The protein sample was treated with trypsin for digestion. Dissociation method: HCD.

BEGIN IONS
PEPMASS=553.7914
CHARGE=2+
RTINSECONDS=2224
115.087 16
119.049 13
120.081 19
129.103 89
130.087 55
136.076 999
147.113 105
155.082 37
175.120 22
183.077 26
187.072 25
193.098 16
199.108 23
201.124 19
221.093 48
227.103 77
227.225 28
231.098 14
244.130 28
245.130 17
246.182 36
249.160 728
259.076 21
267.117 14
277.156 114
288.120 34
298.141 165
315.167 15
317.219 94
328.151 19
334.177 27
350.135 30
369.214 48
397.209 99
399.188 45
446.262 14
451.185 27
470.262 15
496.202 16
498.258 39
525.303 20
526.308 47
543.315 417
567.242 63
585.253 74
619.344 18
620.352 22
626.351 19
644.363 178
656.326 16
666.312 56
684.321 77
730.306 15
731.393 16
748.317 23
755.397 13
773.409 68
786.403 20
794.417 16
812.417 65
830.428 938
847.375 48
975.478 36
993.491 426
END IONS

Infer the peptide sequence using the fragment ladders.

The precursor at m/z 553.7914, charge 2+, has a neutral mass of 1105.568 Da.

The y ions, taken from the C-terminus, build up from water plus a proton (19.018):
y1 147.113: +128.095 = K
y2 246.182: +99.069 = V
y3 317.219: +71.037 = A
y4 446.262: +129.043 = E
y5 543.315: +97.053 = P
y6 644.363: +101.048 = T
y7 773.409: +129.046 = E
y8 830.428: +57.019 = G
y9 993.491: +163.063 = Y
What is left from the last y ion to MH+: 113.08 = L/I

For the b series, read from the N-terminus and start from a proton (1.007):
b2 277.156: +276.149 = a gap (could be L/I + Y, in either order)
b3 334.177: +57.021 = G

The spectrum is assigned to IYGETPEAVK, calculated mass 1105.566 Da. Note that the steps do not separate L from I.

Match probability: 99%
Annotated peaks: immonium Y at 136.076; y8 at 830.428; a2 at 249.160; y9 at 993.491; y5 at 543.315; y6 at 644.363; int(PEA) at 298.141; b2 at 277.156; y1 at 147.113; int(PEAV) at 397.209; y3 at 317.219; y1-H2O at 129.103; int(PE) at 227.103; y7 at 773.409; y8-H2O at 812.417; y1-NH3 at 130.087; int(YG) at 221.093; int(TPEA) at 399.188; y2 at 246.182; y9-H2O at 975.478; int(GET) at 288.120; int(YGE) at 350.135; b3 at 334.177; int(YGET) at 451.185; int(GE) at 187.072; int(TP) at 199.108; y5-H2O at 525.303; y6-H2O at 626.351; int(ETP) at 328.151; int(YG-CO) at 193.098; y4 at 446.262; int(ET) at 231.098; y7-H2O at 755.397